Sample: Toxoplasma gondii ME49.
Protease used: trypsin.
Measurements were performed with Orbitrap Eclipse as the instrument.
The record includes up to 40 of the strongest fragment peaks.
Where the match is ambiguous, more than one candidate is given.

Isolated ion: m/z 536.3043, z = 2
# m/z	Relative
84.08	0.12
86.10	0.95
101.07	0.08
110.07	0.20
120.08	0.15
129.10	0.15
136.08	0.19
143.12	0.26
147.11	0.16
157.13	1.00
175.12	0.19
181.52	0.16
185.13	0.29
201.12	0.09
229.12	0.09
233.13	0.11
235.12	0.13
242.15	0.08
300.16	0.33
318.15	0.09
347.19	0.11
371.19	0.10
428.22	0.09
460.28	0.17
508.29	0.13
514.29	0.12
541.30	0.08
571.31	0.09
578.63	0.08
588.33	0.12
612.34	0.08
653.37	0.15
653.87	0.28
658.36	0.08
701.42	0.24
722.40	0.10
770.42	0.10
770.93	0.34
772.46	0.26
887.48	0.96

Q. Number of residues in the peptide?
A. Peptide length = 10 residues.

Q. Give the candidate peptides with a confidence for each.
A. ALDALQLAEK
Conf.: 99%
Other possibilities: none

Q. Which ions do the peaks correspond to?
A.
  84.08 K-NH3 immonium
  86.10 L/I immonium
  101.07 Q immonium
  129.10 y1-H2O+
  147.11 y1+
  157.13 a2+
  185.13 b2+
  201.12 internal LD-CO
  229.12 internal LD
  242.15 internal LQ
  300.16 b3+
  347.19 y3+
  371.19 b4+
  428.22 internal DALQ
  460.28 y4+
  571.31 y5-NH3+
  588.33 y5+
  612.34 b6+
  701.42 y6+
  772.46 y7+
  887.48 y8+

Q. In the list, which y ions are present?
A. y1, y3, y4, y5, y6, y7 and y8.

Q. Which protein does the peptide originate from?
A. Peroxiredoxin 6, putative (TGME49_309210, S8G3X4), residues 339 to 348.

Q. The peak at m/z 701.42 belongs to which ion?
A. That peak, m/z 701.42, is y6+: the last 6 residues (LQLAEK), charge 1+.